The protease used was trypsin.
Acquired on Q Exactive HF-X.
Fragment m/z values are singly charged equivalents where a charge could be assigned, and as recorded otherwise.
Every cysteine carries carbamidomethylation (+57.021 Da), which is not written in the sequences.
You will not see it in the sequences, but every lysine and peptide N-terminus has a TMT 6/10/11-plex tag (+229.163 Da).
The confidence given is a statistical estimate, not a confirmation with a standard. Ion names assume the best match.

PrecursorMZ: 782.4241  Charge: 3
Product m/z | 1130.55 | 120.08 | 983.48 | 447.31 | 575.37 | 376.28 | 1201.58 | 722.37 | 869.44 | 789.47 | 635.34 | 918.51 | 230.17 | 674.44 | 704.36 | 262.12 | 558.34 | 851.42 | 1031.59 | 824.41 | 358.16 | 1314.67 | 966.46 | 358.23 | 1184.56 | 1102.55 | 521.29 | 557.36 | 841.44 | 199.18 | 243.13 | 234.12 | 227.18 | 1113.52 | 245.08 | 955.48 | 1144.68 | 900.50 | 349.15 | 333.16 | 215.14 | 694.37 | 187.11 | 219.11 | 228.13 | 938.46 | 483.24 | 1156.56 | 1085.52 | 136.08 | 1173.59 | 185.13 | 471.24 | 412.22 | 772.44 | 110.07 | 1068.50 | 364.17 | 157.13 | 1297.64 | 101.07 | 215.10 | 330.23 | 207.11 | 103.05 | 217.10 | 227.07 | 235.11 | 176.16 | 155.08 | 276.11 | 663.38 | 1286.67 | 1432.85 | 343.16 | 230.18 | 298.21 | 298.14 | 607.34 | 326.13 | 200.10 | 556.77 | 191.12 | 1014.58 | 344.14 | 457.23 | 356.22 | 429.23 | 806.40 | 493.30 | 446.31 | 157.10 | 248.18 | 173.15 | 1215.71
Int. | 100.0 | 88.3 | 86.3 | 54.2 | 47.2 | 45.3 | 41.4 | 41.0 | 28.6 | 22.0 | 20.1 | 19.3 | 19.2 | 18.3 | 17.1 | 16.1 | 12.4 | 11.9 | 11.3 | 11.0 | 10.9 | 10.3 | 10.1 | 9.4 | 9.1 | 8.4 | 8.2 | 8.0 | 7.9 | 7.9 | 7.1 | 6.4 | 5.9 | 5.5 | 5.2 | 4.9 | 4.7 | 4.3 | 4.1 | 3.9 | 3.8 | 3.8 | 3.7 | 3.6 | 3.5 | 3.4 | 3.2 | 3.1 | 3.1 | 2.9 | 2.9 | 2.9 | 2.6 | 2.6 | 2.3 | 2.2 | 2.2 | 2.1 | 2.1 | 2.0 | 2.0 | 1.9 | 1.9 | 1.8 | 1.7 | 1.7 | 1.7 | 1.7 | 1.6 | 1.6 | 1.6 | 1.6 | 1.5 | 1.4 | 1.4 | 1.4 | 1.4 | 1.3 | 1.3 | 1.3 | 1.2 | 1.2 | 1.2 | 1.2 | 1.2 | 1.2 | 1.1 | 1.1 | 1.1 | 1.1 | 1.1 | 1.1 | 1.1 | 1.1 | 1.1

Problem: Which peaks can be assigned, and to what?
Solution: 101.07 (imm Q), 120.08 (imm F), 136.08 (imm Y), 157.13 (int(AL-CO)), 185.13 (int(AL)), 187.11 (int(DV-CO)), 191.12 (int(FA-CO)), 199.18 (int(LL-CO)), 200.10 (int(QA)), 207.11 (int(SF-CO)), 215.10 (int(DV)), 215.14 (int(LE-CO)), 217.10 (int(SF-H2O)), 219.11 (int(FA)), 227.07 (int(ED-H2O)), 227.18 (int(LL)), 228.13 (int(VQ)), 230.17 (cleaved tag), 234.12 (int(FN-CO)), 235.11 (int(SF)), 243.13 (int(LE)), 245.08 (int(ED)), 262.12 (int(FN)), 298.21 (int(ALL)), 326.13 (int(EDV-H2O)), 330.23 (a1), 333.16 (int(NFA)), 343.16 (int(DVQ)), 344.14 (int(EDV)), 349.15 (int(NSF)), 356.22 (int(LLE)), 358.16 (int(LED)), 358.23 (b1), 376.28 (y1), 447.31 (y2), 457.23 (int(LEDV)), 471.24 (int(LLED)), 493.30 (a2), 521.29 (b2), 557.36 (y3-H2O), 558.34 (y3-NH3), 575.37 (y3), 607.34 (a3), 635.34 (b3), 674.44 (y4), 694.37 (a4), 704.36 (b4-H2O), 722.37 (b4), 772.44 (y5-NH3), 789.47 (y5), 841.44 (a5), 851.42 (b5-H2O), 869.44 (b5), 900.50 (y6-H2O), 918.51 (y6), 955.48 (a6), 966.46 (b6-NH3), 983.48 (b6), 1031.59 (y7), 1102.55 (a7), 1113.52 (b7-NH3), 1130.55 (b7), 1144.68 (y8), 1173.59 (a8), 1184.56 (b8-NH3), 1201.58 (b8), 1215.71 (y9), 1286.67 (a9), 1297.64 (b9-NH3), 1314.67 (b9)

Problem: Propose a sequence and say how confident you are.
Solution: QYNSFNFALLEDVQAK
How sure: 0.99
Runners-up: none

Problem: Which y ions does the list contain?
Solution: y1, y2, y3, y4, y5, y6, y7, y8 and y9.

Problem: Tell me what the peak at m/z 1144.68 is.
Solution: m/z 1144.68 is due to y8, that is, the last 8 residues (LLEDVQAK), charge 1+.

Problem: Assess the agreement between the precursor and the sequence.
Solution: Error +1.5 ppm vs. calculated m/z 782.4229.

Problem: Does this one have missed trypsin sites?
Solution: No site was missed.